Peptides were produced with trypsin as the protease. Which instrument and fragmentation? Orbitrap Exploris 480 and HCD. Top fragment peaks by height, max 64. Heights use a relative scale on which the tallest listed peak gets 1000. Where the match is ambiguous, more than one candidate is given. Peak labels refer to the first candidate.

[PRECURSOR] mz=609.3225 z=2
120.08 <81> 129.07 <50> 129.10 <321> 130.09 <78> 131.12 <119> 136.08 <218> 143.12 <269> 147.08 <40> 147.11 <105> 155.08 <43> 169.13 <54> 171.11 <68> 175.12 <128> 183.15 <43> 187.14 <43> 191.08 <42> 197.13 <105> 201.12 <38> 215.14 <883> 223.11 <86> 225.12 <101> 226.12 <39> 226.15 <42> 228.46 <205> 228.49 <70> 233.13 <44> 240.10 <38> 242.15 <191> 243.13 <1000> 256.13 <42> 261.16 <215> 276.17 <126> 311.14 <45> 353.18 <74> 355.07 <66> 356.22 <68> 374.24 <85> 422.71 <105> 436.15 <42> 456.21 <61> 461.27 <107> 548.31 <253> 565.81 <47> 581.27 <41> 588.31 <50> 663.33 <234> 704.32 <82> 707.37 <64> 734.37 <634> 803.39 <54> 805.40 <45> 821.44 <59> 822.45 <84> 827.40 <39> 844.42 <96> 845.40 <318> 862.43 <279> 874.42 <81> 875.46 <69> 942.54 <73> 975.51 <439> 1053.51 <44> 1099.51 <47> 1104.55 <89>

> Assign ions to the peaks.
147.11 -> y1, 261.16 -> y2, 374.24 -> y3, 461.27 -> y4, 548.31 -> y5, 663.33 -> y6, 734.37 -> y7, 862.43 -> y8, 975.51 -> y9, 1104.55 -> y10, 243.13 -> b2, 356.22 -> b3, 129.10 -> y1-H2O, 130.09 -> y1-NH3, 845.40 -> y8-NH3, 422.71 -> y8-H2O(2+), 225.12 -> b2-H2O, 215.14 -> a2, 201.12 -> SL internal, 242.15 -> LQ internal

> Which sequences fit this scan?
1. LELQADSSLNK [99%]

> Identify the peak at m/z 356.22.
m/z: 356.22 | Ion: b3 | Description: the first 3 residues (LEL), charge 1+

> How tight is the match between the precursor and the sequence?
Expected m/z 609.3222; deviation +0.4 ppm.